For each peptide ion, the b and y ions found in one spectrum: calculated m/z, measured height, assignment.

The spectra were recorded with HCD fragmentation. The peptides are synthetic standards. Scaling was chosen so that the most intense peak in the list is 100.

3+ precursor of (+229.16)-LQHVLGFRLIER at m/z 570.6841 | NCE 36
175.119 98 y1
304.162 4 y2
304.690 100 b3²⁺
343.254 27 b1
343.719 2 y5²⁺
354.224 39 b4²⁺
410.766 11 b5²⁺
417.246 7 y3
439.276 9 b6²⁺
445.764 5 y7²⁺
471.313 62 b2
502.306 9 y8²⁺
530.330 18 y4
551.840 7 y9²⁺
590.861 12 b8²⁺
608.372 77 b3
620.370 21 y10²⁺
647.403 5 b9²⁺
684.399 32 y11²⁺
703.945 11 b10²⁺
707.440 14 b4
768.467 70 b11²⁺
820.524 4 b5
877.546 4 b6
890.521 5 y7
1003.605 7 y8
1102.673 2 y9

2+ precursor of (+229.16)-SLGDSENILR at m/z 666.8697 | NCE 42
175.119 100 y1
288.203 14 y2
317.202 42 b1
401.287 7 y3
430.286 15 b2
487.308 10 b3
515.330 24 y4
602.335 52 b4
644.373 3 y5
689.367 19 b5
731.405 51 y6
818.409 30 b6
846.432 3 y7
903.453 9 y8
932.452 45 b7
1016.537 6 y9
1045.536 5 b8

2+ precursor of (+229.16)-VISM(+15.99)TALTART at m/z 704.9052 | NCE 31
276.167 5 y2
329.239 100 b1
347.204 10 y3
442.323 45 b2
448.251 6 y4
529.355 16 b3
561.336 5 y5
632.373 35 y6
645.376 40 b10²⁺
676.390 7 b4
733.420 13 y7
777.438 7 b5
848.475 13 b6
961.559 10 b7
967.488 13 y9
1062.607 6 b8
1080.572 23 y10

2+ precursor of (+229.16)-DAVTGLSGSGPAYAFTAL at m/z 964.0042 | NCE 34
203.139 7 y2
345.197 19 b1
416.234 20 b2
515.303 40 b3
616.350 25 b4
673.372 40 b5
786.456 100 b6
873.488 29 b7
930.509 22 b8
1017.541 34 b9
1074.563 61 b10
1242.653 27 b12
1405.716 12 b13
1476.753 14 b14

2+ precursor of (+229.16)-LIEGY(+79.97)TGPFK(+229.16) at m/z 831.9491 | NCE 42
343.254 100 b1
376.276 45 y1
456.338 38 b2
523.344 5 y2
585.381 29 b3
620.397 26 y3
642.402 18 b4
677.418 28 y4
778.466 14 y5
885.432 8 b5
986.480 2 b6
1021.496 2 y6
1043.501 4 b7
1078.517 5 y7
1287.622 1 b9
1320.644 2 y9

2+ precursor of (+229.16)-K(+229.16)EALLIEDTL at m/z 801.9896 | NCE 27
233.150 5 y2
348.177 1 y3
477.219 2 y4
507.342 23 b5²⁺
563.884 38 b6²⁺
587.428 2 b1
590.303 2 y5
628.405 38 b7²⁺
685.918 100 b8²⁺
703.387 1 y6
716.471 2 b2
736.442 61 b9²⁺
787.508 2 b3
900.592 4 b4
1013.676 5 b5
1126.760 6 b6
1255.803 2 b7
1370.830 2 b8

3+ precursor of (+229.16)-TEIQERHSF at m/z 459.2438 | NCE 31
166.086 31 y1
253.118 21 y2
273.643 3 y4²⁺
331.218 9 b1
390.177 4 y3
402.193 2 y6²⁺
460.260 100 b2
493.777 78 b6²⁺
546.278 9 y4
562.307 54 b7²⁺
573.345 33 b3
605.823 27 b8²⁺
675.321 29 y5
701.403 7 b4
803.379 23 y6
830.446 11 b5
916.464 2 y7
986.547 6 b6
1045.506 2 y8

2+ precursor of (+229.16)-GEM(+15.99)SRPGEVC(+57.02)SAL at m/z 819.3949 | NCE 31
132.102 7 y1
203.139 10 y2
287.192 21 b1
290.171 9 y3
416.234 56 b2
450.202 22 y4
480.742 4 b7²⁺
545.263 49 b8²⁺
549.270 6 y5
563.270 9 b3
594.798 14 b9²⁺
650.302 8 b4
674.813 40 b10²⁺
718.329 59 b11²⁺
753.848 100 b12²⁺
806.403 27 b5
832.387 56 y8
988.488 24 y9
1075.520 17 y10
1089.520 3 b8
1222.555 11 y11
1351.598 4 y12

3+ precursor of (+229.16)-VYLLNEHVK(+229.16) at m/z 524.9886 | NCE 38
306.705 41 y3²⁺
329.239 18 b1
371.226 5 y4²⁺
376.276 100 y1
428.248 5 y5²⁺
475.344 92 y2
484.790 3 y6²⁺
492.302 35 b2
549.811 15 b7²⁺
599.345 2 b8²⁺
605.386 49 b3
612.403 23 y3
622.864 3 y8²⁺
718.470 25 b4
741.446 5 y4
832.513 19 b5
855.489 5 y5
961.556 20 b6
968.573 1 y6

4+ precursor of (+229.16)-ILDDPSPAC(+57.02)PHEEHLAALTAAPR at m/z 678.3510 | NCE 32
175.119 2 y1
272.172 4 y2
343.209 5 y3
343.254 5 b1
414.246 10 y4
456.338 5 b2
504.935 1 y14³⁺
510.801 2 y10²⁺
515.294 25 y5
558.279 2 y15³⁺
571.365 14 b3
609.956 6 b14³⁺
614.309 17 y17³⁺
628.378 15 y6
639.844 2 y12²⁺
643.320 1 y18³⁺
647.651 4 b15³⁺
671.330 7 b16³⁺
675.671 2 y19³⁺
686.392 100 b4
695.009 5 b17³⁺
699.415 22 y7
708.373 14 y13²⁺
716.858 1 b11²⁺
756.900 39 y14²⁺
770.452 27 y8
781.380 2 b12²⁺
783.445 3 b5
836.915 13 y15²⁺
845.901 7 b13²⁺
870.477 34 b6
872.433 11 y16²⁺
883.536 7 y9
914.430 12 b14²⁺
920.960 52 y17²⁺
964.476 6 y18²⁺
970.972 1 b15²⁺
1006.491 1 b16²⁺
1020.595 6 y10
1038.567 4 b8
1042.009 2 b17²⁺
1149.637 4 y11
1198.598 2 b9
1278.680 4 y12
1415.739 1 y13
1512.792 3 y14